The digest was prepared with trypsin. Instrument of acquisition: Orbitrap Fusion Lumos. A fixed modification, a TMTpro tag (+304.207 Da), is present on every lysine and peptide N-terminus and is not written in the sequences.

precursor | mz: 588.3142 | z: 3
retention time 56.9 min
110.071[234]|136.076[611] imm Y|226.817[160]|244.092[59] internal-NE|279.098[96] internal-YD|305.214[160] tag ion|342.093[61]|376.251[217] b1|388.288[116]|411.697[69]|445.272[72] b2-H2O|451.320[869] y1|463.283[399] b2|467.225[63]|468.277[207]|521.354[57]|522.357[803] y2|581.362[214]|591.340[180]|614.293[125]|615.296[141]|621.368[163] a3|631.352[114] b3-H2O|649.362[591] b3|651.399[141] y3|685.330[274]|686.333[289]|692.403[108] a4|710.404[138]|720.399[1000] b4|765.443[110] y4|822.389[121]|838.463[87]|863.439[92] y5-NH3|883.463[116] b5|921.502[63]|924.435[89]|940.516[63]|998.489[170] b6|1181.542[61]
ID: ASWAYDNEAK
Estimated probability: 0.99
PTMs: only the fixed ones; Elemental formula: C67[13C]14H121N15[15N]4O24; Theoretical neutral mass: 1761.9183 Da; Error: +1.4 ppm; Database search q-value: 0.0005; Measured neutral mass: 1761.921 Da; Residues whose order the peaks leave open: none
Probable second peptide in the scan: YLEQTHAFYER (3+, m/z 587.64): y3 467.23, b2 581.36, y4 614.29, y5 685.33, b3 710.40, y6 822.39, b4 838.46